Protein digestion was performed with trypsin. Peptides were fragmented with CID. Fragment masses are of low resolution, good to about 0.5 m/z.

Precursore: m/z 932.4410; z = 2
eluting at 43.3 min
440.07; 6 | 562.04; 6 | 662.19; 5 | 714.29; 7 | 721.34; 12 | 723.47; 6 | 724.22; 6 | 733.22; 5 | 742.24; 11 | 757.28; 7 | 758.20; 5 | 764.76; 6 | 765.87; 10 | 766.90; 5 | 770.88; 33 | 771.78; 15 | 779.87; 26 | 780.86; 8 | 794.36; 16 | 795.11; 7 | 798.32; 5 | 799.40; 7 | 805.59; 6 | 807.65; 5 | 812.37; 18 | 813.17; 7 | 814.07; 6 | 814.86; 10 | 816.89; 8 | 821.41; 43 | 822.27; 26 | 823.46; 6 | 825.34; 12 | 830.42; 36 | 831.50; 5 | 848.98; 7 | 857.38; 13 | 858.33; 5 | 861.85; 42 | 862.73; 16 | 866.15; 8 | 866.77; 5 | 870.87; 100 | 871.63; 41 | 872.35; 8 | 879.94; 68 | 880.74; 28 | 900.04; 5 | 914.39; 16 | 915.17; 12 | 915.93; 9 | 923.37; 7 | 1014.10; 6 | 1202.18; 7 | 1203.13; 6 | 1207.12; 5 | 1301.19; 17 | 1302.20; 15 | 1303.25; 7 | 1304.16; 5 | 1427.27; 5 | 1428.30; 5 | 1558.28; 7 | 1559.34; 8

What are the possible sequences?
1. IYC[+57.0215]SPHQGAGMVGTVTVS 0.99

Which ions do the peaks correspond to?
b15++ = 779.87; y16++ = 794.36; b16++ = 830.42; b17++ = 879.94

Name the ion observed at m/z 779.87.
m/z 779.87: b15++, the first 15 residues (IYCSPHQGAGMVGTV), charge 2+.

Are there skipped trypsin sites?
Zero.

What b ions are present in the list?
b15, b16 and b17.

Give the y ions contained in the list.
y16.